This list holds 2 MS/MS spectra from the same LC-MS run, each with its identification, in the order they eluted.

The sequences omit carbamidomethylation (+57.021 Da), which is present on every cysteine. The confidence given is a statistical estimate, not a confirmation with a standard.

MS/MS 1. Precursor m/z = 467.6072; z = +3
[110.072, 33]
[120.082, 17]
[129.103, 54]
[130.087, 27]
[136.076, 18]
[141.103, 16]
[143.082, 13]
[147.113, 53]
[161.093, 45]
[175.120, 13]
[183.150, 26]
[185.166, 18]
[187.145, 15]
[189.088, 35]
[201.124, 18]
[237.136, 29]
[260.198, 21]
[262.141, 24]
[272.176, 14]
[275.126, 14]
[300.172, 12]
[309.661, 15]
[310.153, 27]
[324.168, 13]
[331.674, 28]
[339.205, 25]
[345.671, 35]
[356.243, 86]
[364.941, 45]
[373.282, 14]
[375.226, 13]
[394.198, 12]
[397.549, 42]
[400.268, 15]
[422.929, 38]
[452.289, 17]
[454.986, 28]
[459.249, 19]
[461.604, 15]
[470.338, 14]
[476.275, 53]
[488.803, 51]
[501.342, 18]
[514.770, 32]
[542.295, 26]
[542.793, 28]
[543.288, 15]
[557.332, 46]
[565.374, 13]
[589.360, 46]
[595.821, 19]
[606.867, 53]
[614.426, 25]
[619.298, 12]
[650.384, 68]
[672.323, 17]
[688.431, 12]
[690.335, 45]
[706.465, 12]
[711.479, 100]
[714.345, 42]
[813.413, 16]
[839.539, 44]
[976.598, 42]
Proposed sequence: TSVHHGAPLQLLK
Estimated confidence: 0.99
From protein: Ribitol-5-phosphate xylosyltransferase 1 (RXYLT1, Q9Y2B1) | Species: Homo sapiens | Residues whose order the peaks leave open: none
Fragment ions: 110.072 imm. H, 129.103 y1-18, 130.087 y1-17, 147.113 y1, 161.093 a2, 187.145 y3^2+, 189.088 b2, 237.136 int VH, 260.198 y2, 275.126 int HH, 310.153 b6^2+, 324.168 int SVH, 339.205 int PLQ, 345.671 b7^2+, 356.243 y6^2+, 373.282 y3, 394.198 b8^2+, 452.289 int PLQL, 461.604 prec-18^3+, 488.803 y9^2+, 501.342 y4, 514.770 b10^2+, 557.332 y10^2+, 565.374 int PLQLL, 606.867 y11^2+, 614.426 y5, 619.298 b6, 650.384 y12^2+, 672.323 b7-18, 690.335 b7, 711.479 y6, 839.539 y8, 976.598 y9

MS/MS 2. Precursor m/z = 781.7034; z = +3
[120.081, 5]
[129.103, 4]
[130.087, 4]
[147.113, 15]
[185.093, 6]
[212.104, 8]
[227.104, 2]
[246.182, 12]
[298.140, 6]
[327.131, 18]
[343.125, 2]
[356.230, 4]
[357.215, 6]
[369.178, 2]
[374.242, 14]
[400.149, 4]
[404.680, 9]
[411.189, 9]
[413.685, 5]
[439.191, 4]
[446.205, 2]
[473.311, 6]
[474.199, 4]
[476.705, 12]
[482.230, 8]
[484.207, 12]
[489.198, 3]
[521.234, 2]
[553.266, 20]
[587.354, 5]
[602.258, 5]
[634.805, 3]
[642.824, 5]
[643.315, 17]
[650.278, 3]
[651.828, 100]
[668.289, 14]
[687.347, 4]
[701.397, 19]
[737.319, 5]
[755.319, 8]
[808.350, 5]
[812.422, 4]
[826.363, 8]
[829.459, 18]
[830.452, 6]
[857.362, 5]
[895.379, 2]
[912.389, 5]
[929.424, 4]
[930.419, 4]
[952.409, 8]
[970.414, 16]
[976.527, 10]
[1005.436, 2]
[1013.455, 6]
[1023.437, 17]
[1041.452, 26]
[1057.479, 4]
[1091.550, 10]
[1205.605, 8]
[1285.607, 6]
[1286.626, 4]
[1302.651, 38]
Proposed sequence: PSPEAADSASGAPNDFQNNVQVK
Estimated confidence: 0.99
From protein: Protein OS-9 (OS9, Q13438) | Species: Homo sapiens | Residues whose order the peaks leave open: P1-S2, P3-E4, S10-G11
Fragment ions: 120.081 imm. F, 129.103 y1-18, 130.087 y1-17, 147.113 y1, 185.093 b2, 212.104 int PN, 227.104 int PE, 246.182 y2, 298.140 int PEA, 327.131 int PND, 356.230 y3-18, 357.215 y3-17, 369.178 int PEAA, 374.242 y3, 411.189 b4, 473.311 y4, 474.199 int PNDF, 482.230 b5, 484.207 int PEAAD, 553.266 b6, 587.354 y5, 602.258 int PNDFQ, 642.824 y11-18^2+, 643.315 y11-17^2+, 650.278 b7-18, 651.828 y11^2+, 668.289 b7, 687.347 y12^2+, 701.397 y6, 737.319 b8-18, 755.319 b8, 808.350 b9-18, 812.422 y7-17, 826.363 b9, 829.459 y7, 895.379 b10-18, 952.409 b11-18, 970.414 b11, 976.527 y8, 1013.455 a12, 1023.437 b12-18, 1041.452 b12, 1091.550 y9, 1205.605 y10, 1302.651 y11

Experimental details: Taxonomy: Homo sapiens. Peptides were fragmented with HCD.